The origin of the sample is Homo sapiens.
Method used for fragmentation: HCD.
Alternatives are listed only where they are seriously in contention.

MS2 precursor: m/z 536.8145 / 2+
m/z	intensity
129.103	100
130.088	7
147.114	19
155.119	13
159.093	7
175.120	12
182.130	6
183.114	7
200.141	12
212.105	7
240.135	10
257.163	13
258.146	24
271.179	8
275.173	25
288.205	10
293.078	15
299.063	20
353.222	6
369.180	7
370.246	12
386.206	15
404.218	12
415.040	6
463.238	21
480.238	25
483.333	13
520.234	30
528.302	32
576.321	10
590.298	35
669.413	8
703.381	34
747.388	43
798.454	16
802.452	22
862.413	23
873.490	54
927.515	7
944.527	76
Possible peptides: {"KAAVLWEQK": "near certain, 99%"}
PTMs: none
Chemical formula: C50H81N13O13
Theoretical neutral mass: 1071.6077 Da
Protein match: All-trans-retinol dehydrogenase [NAD(+)] ADH7 (ADH7, P40394)
Taxon: Homo sapiens
Precursor neutral mass: 1071.614 Da
Order not fixed by the main ion series: none
Peaks accounted for:
129.103	100	y1-H2O
130.088	7	y1-NH3
147.114	19	y1
155.119	13	none
159.093	7	immonium W
175.120	12	none
182.130	6	b2-H2O
183.114	7	b2-NH3
200.141	12	b2
212.105	7	none
240.135	10	none
257.163	13	y2-H2O
258.146	24	y2-NH3
271.179	8	b3
275.173	25	y2
288.205	10	none
293.078	15	none
299.063	20	none
353.222	6	b4-NH3
369.180	7	none
370.246	12	b4
386.206	15	y3-H2O
404.218	12	y3
415.040	6	none
463.238	21	none
480.238	25	none
483.333	13	b5
520.234	30	none
528.302	32	p-NH3^2
576.321	10	none
590.298	35	y4
669.413	8	b6
703.381	34	y5
747.388	43	none
798.454	16	b7
802.452	22	y6
862.413	23	none
873.490	54	y7
927.515	7	none
944.527	76	y8